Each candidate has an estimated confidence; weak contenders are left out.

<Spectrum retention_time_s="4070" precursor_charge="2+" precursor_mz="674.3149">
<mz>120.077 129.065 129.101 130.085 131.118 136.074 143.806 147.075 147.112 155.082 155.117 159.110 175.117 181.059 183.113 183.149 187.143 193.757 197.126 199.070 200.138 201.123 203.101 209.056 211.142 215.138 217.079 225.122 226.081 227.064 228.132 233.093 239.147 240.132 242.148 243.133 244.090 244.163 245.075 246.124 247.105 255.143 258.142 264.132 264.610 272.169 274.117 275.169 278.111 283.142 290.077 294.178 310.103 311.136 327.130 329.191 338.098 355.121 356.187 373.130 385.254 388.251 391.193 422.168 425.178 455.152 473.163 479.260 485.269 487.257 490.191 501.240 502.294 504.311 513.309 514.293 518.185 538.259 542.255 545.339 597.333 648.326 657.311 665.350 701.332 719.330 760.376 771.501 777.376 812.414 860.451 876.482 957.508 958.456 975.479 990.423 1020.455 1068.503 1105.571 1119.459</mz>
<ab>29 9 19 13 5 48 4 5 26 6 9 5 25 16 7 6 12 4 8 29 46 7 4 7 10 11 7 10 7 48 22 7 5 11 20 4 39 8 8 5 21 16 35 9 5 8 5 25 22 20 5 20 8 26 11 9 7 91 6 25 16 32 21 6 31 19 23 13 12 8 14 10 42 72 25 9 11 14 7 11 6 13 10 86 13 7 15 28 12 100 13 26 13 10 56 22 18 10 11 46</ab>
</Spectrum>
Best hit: EDQYFYNLQK
Confidence in the match: 0.99
Modifications: none
Explained intensity: 43%
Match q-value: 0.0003
Source protein: ATPase family AAA domain-containing protein (g.10836, A0A1B6FWS5)
Precursor neutral mass: 1346.615 Da
Stretches of unproven order: E1-D2
Assigned peaks: {"812.414": "y6", "355.121": "b3-H2O", "665.350": "y5", "975.479": "y7", "136.074": "immonium Y", "227.064": "b2-H2O", "502.294": "y4", "258.142": "y2-NH3", "388.251": "y3", "425.178": "internal FYN", "120.077": "immonium F", "147.112": "y1", "275.169": "y2", "373.130": "b3", "391.193": "internal YNL", "129.101": "y1-H2O", "538.259": "internal FYNL", "648.326": "y5-NH3", "130.085": "y1-NH3", "485.269": "y4-NH3", "518.185": "b4-H2O", "958.456": "y7-NH3", "245.075": "b2", "217.079": "a2", "356.187": "internal NLQ"}

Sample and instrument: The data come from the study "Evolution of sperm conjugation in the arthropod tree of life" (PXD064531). Recorded for this sample: organism: Cuerna striata; material: spermatostyles (pooled from several males); extract: SDS-PAGE gel slice, in-gel tryptic digest; fraction: gel slice 3. Cleavage enzyme: trypsin. Note that the instrument was Orbitrap Fusion Lumos.